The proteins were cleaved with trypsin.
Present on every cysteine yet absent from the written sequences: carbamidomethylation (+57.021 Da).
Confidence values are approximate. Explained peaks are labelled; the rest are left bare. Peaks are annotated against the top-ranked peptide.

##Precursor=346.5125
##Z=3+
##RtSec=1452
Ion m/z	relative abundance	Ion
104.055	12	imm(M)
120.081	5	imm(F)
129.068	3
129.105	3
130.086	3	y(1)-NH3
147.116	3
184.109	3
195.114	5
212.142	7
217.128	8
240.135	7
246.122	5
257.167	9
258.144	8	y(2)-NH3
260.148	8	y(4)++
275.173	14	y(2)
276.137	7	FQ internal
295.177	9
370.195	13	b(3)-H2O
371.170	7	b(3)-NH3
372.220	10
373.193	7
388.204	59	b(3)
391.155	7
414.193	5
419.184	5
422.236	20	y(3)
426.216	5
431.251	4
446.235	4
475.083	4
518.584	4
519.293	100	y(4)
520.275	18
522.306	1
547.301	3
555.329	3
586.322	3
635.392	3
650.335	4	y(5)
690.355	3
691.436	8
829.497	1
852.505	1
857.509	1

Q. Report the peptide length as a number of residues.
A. The peptide is 8 residues long.

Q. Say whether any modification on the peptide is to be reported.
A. No modification to report.

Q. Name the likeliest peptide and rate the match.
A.
* KMQMPFQK - 99%

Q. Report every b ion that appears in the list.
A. b3.